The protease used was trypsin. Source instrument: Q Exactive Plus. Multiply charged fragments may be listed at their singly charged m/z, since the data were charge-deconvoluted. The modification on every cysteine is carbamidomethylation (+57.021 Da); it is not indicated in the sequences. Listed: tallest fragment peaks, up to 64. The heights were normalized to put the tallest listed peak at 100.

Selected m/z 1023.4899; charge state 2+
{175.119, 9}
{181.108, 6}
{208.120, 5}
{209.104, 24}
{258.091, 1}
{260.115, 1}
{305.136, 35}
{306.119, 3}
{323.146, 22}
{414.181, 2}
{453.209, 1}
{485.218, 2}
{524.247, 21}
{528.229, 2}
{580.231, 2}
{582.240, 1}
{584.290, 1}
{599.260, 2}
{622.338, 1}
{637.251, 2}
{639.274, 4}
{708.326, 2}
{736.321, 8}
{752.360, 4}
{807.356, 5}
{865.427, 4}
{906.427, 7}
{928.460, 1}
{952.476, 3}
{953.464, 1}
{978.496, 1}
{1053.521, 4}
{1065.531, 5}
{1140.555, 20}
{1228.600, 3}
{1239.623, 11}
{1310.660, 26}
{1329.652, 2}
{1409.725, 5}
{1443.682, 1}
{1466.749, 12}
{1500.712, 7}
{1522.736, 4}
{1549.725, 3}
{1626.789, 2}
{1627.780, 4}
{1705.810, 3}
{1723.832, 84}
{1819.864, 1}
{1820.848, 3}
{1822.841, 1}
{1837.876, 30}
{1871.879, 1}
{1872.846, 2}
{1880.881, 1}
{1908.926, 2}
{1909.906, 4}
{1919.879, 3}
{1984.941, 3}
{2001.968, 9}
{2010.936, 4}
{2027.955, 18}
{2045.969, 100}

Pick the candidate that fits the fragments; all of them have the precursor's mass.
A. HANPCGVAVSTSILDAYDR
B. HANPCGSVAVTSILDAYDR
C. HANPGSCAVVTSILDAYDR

A, i.e. HANPCGVAVSTSILDAYDR.

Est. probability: 0.99
Ions assigned:
ion	m/z
y1 +R	175.12
y3 +YD	453.21
y4 +A	524.25
y5 +D	639.27
y6 +L	752.36
y8 +SI	952.48
y9 +T	1053.52
y10 +S	1140.56
y11 +V	1239.62
y12 +A	1310.66
y13 +V	1409.73
y14 +G	1466.75
y15 +C	1626.79
y16 +P	1723.83
y17 +N	1837.88
y18 +A	1908.93
b2 +HA	209.10
b3 +N	323.15
b5 +PC	580.23
b6 +G	637.25
b7 +V	736.32
b8 +A	807.36
b9 +V	906.43
b15	1522.74
y16-H2O	1705.81
y17-H2O	1819.86
y17-NH3	1820.85
b3-H2O	305.14
b3-NH3	306.12
a2	181.11
a7	708.33
p	2045.97
int. PC	258.09
int. PCGV	414.18
int. PCGVA	485.22
int. PCGVAV	584.29
y15 13C	1627.78